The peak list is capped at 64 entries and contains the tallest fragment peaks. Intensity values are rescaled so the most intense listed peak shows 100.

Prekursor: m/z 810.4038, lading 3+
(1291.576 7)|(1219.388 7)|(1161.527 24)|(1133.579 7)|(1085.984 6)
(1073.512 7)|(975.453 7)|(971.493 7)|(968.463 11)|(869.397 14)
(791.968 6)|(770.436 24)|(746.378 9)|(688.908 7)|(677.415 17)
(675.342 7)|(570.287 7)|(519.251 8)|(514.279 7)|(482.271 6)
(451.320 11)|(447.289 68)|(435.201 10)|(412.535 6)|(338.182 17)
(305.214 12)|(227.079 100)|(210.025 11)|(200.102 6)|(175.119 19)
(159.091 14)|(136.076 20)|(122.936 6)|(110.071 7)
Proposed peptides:
1. [TMTpro]-AAPPEQQLEWNDAGVEGASR	0.90
Modifications: a TMTpro tag on the N-terminus; Elemental formula: C98[13C]7H162N28[15N]2O36; Monoisotopic mass: 2428.1944 Da; Intensity explained: 38%; Backbone bonds with an ion: 8 of 19; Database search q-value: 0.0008; Measured neutral mass: 2428.190 Da; Residues whose order the peaks leave open: A1-A2, P3-E5, Q6-E9, N11-D12, G14-V15, E16-S19
Peak labels: 447.29 b2+; 1161.53 y11+; 770.44 b5+; 175.12 y1+; 159.09 imm W; 305.21 whole tag; 746.38 y8+; 519.25 y5+; 975.45 y10+; 675.34 y7+

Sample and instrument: Digested with trypsin. Analysis was carried out on Orbitrap Exploris 480. Fragment peaks have been charge-reduced to 1+ wherever their charge could be determined.